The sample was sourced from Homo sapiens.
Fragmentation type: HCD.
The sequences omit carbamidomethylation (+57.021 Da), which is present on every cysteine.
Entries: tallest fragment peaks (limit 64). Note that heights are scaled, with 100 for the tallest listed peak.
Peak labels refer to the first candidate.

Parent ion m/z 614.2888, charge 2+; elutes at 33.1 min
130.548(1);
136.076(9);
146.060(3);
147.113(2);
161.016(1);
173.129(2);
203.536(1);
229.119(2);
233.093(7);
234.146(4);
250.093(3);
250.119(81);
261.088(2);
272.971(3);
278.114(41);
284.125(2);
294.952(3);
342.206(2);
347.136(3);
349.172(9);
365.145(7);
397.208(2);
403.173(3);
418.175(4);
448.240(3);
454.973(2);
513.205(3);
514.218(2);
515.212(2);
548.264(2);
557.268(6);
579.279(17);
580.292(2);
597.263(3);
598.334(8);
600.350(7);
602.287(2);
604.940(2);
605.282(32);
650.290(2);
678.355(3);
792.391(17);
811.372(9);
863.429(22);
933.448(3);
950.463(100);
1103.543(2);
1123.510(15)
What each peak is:
147.113: y1
234.146: y2
349.172: y3
448.240: y4
579.279: y5
678.355: y6
792.391: y7
863.429: y8
950.463: y9
557.268: y10^2
278.114: b2
365.145: b3
548.264: y10-18^2
261.088: b2-17
347.136: b3-18
418.175: b4-18
250.119: a2
605.282: p-18^2
136.076: immonium Y
Peptide: NYSANVMVDSK
Reliability: 99%
Mods: none
Elemental formula: C51H82N14O19S
Error: +2.4 ppm
Intensity explained: 79%
Cleavages seen: 10 of 10
From protein: Ras-related C3 botulinum toxin substrate 2 (RAC2, P15153)
Residues: 39-49
Protein's organism: Homo sapiens
Neutral mass: 1226.563 Da